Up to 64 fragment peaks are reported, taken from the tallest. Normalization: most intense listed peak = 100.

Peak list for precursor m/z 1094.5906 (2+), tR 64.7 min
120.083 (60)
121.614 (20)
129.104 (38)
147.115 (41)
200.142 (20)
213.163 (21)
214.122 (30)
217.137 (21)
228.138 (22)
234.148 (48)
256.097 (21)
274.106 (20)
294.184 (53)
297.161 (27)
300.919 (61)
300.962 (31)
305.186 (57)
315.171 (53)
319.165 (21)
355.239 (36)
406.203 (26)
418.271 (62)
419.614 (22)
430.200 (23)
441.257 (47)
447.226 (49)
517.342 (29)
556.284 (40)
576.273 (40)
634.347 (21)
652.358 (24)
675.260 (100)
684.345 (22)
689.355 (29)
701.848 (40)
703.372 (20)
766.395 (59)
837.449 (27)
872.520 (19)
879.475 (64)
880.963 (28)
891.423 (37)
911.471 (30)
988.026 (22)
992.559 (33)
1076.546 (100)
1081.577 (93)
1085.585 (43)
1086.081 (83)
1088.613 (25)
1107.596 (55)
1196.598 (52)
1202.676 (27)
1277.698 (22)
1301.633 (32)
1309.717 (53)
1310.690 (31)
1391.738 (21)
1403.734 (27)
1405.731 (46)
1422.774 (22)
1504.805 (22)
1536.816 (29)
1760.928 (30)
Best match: VNTISHNILN[+0.9840]GLNLQDFFK 0.99
PTMs: deamidation on N10; Elemental formula: C99H154N26O30; Precursor error: +15.6 ppm; Share of listed intensity explained: 56%; Precursor neutral mass: 2187.167 Da; Order not fixed by the main ion series: V1-N2, G11-L12
Peak annotations: 120.083 -> F immonium, 129.104 -> y1-H2O, 147.115 -> y1, 200.142 -> NI-CO internal, 214.122 -> b2, 228.138 -> NI internal, 294.184 -> y2, 297.161 -> b3-H2O, 315.171 -> b3, 441.257 -> y3, 556.284 -> y4, 634.347 -> b6-H2O, 652.358 -> b6, 684.345 -> y5, 703.372 -> y12-NH3 2+, 766.395 -> b7, 837.449 -> y14 2+, 879.475 -> b8, 880.963 -> y15 2+, 911.471 -> y7, 988.026 -> y17 2+, 992.559 -> b9, 1081.577 -> y9, 1085.585 -> precursor-H2O 2+, 1086.081 -> precursor-NH3 2+, 1107.596 -> b10, 1196.598 -> y10, 1277.698 -> b12, 1309.717 -> y11, 1391.738 -> b13, 1405.731 -> y12-NH3, 1422.774 -> y12, 1504.805 -> b14, 1536.816 -> y13, 1760.928 -> y15

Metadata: Sample details: material: bacterial cells; medium: meat simulation medium; time: exponential growth phase. Enzyme used for proteolysis: trypsin. Data were collected with HCD fragmentation on Q Exactive HF-X.